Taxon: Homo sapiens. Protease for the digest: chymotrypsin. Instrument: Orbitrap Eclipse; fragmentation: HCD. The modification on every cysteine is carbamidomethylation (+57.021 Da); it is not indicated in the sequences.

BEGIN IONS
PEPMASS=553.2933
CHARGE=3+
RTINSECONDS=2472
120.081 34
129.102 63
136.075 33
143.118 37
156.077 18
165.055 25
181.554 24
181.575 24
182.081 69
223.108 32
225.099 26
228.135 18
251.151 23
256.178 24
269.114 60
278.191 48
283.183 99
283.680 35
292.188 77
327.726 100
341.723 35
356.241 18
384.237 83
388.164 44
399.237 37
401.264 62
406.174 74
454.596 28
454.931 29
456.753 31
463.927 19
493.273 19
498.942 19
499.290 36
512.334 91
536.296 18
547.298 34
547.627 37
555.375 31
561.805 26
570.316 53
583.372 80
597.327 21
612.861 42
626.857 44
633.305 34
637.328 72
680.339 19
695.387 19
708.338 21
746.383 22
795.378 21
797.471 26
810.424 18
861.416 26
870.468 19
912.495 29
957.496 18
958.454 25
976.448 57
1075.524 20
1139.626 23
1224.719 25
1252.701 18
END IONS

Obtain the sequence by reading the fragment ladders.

In neutral form, the 3+ precursor at m/z 553.2933 has a mass of 1656.858 Da.

y ladder, starting at 19.018 for water plus a proton, read from the C-terminus:
y1 182.081: +163.063 = Y
y2 269.114: +87.033 = S
y3 406.174: +137.060 = H
y5 633.305: +227.131 = tentatively A + R, or L/I + N, or Q + V, order unknown
y6 746.383: +113.078 = L/I
y7 861.416: +115.033 = D
y8 976.448: +115.032 = D
y9 1075.524: +99.076 = V
Between the last y ion and the whole peptide (MH+): 582.34 = a gap of unknown composition

Starting from a proton (1.007), the b series reads from the N-terminus:
b2 256.178: +255.171 = tentatively R + V, order unknown
b3 384.237: +128.059 = Q
b4 512.334: +128.097 = K
b5 583.372: +71.038 = A
b7 797.471: +214.099 = tentatively D + V, order unknown
b8 912.495: +115.024 = D
b10 1139.626: +227.131 = tentatively A + R, or L/I + N, or Q + V, order unknown
b11 1252.701: +113.075 = L/I
How far from the last b ion to MH+ minus water? 387.15 = a gap of unknown composition

Joining the ladders at b 1139.626 and y 633.305: 114.06 = N

That gives {255.171}QKAVDDLNLHSY; these steps do not settle the rest. Read L as L or I.

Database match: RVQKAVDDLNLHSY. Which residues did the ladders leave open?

RV accounts for the 255.171 gap (calc. 255.170).
Its calculated mass is 1656.858 Da, and the precursor gives 1656.858.

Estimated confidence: 0.99
Identified fragments: 283.183 = b5-H2O²⁺ | 512.334 = b4 | 384.237 = b3 | 583.372 = b5 | 292.188 = b5²⁺ | 406.174 = y3 | 182.081 = y1 | 269.114 = y2 | 976.448 = y8 | 570.316 = b10²⁺ | 388.164 = y3-H2O | 626.857 = b11²⁺ | 547.627 = prec-NH3³⁺ | 399.237 = b7²⁺ | 341.723 = b6²⁺ | 283.680 = b5-NH3²⁺ | 120.081 = b2-NH3²⁺ | 633.305 = y5 | 547.298 = prec-H2O³⁺ | 136.075 = Y immonium | 555.375 = a5 | 456.753 = b8²⁺ | 912.495 = b8 | 225.099 = int HS | 561.805 = b10-NH3²⁺ | 861.416 = y7 | 797.471 = b7 | 1224.719 = a11 | 256.178 = b2 | 251.151 = int LH | 1139.626 = b10 | 746.383 = y6 | 1075.524 = y9 | 695.387 = b12²⁺ | 228.135 = int VQ | 1252.701 = b11 | 356.241 = a3